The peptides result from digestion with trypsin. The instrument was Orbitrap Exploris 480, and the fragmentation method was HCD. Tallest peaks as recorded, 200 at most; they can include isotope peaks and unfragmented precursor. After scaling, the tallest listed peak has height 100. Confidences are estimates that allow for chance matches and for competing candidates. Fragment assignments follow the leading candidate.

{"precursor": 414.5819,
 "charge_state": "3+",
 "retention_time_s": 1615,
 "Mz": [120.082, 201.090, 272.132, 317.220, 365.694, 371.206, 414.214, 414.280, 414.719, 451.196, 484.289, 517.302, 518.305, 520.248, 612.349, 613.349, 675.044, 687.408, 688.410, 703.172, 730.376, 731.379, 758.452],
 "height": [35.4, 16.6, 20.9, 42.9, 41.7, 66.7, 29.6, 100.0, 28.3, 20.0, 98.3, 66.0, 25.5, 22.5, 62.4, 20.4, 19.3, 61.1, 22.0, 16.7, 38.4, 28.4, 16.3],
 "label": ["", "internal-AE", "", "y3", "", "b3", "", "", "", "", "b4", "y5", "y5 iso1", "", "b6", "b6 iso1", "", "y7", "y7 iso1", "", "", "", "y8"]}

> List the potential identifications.
* RDVLAGLAEAVK | high

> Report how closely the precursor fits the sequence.
The error is +8.0 ppm relative to the theoretical m/z of 414.5786.

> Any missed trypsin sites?
The count is 1, after R1.

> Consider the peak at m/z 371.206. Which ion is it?
The m/z 371.206 peak is b3, meaning the first 3 residues (RDV), charge 1+.